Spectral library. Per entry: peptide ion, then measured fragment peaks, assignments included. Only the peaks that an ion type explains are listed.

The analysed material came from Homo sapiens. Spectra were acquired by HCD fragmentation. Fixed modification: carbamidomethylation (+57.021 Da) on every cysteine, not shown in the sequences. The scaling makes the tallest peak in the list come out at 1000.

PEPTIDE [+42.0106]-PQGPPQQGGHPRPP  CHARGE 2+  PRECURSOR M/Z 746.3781
112.076 1000 "a1"
213.123 260 "y2"
240.134 139 "a2"
250.118 260 "b2-H2O"
268.129 284 "b2"
307.142 79 "b3-H2O"
325.151 240 "b3"
466.278 625 "y4"
535.780 116 "y10 2+"
584.305 977 "y11 2+"
603.336 77 "y5"
612.816 444 "y12 2+"
640.315 76 "b12 2+"
660.358 82 "y6"
717.379 302 "y7"
737.370 425 "p-H2O 2+"
845.435 165 "y8"
1026.481 168 "b10"
1070.547 426 "y10"
1167.603 274 "y11"
1207.605 72 "y12-NH3"
1224.625 995 "y12"
1279.631 118 "b12"
1335.646 136 "y13-NH3"
1352.678 311 "y13"
Match confidence: almost certain

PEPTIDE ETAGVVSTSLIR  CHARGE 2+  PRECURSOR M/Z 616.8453
173.128 35 "int(SL-CO)"
175.119 100 "y1"
201.123 33 "int(SL)"
203.102 54 "a2"
213.087 117 "b2-H2O"
228.134 45 "int(AGV)"
230.113 26 "int(TAG)"
231.097 39 "b2"
284.124 132 "b3-H2O"
288.202 31 "y2"
329.182 25 "int(TAGV)"
341.145 248 "b4-H2O"
359.157 49 "b4"
430.230 49 "a5"
440.213 139 "b5-H2O"
458.223 45 "b5"
488.323 51 "y4"
589.367 113 "y5"
676.398 617 "y6"
757.463 26 "y7-H2O"
775.466 1000 "y7"
874.536 114 "y8"
931.556 301 "y9"
1002.595 234 "y10"
Match confidence: almost certain